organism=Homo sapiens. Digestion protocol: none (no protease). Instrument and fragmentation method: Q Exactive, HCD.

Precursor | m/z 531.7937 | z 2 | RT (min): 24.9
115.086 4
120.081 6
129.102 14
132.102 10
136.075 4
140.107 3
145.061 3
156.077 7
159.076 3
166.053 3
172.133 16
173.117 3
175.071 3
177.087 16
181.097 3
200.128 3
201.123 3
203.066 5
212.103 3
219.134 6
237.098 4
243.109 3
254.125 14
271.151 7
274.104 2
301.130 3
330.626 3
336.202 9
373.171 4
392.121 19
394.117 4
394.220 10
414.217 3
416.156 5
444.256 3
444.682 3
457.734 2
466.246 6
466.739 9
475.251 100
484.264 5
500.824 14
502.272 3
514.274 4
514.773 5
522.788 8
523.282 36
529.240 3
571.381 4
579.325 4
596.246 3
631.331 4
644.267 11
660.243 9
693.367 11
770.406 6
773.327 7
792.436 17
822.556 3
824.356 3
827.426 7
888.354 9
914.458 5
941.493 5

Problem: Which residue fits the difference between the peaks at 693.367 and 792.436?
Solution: The residue matching the gap of 99.069 is valine (V), residue mass 99.068.

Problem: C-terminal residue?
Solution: Leucine or isoleucine [L/I].

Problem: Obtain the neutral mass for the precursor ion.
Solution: 1061.573 Da, calculated as (m/z − 1.00728) × 2.

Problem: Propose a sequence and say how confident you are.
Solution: NRVNFRGSL (0.99)

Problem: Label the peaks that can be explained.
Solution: y_1 132.102, y_2 219.134, y_5 579.325, y_6 693.367, y_7 792.436, b_2 271.151, b_4 484.264, b_5 631.331, b_6(2+) 394.220, b_8(2+) 466.246, y_2-H2O 201.123, b_2-NH3 254.125, b_6-NH3 770.406, b_7-NH3 827.426, b_7-NH3(2+) 414.217, b_8-NH3 914.458, b_8-NH3(2+) 457.734, p-H2O(2+) 522.788, p-NH3(2+) 523.282, immonium F 120.081

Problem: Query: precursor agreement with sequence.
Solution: The error is -0.2 ppm relative to the theoretical m/z of 531.7938.

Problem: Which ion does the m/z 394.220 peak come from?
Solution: Peak m/z 394.220 -> b_6(2+): the first 6 residues (NRVNFR), charge 2+.

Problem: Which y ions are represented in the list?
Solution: y1, y2, y5, y6 and y7.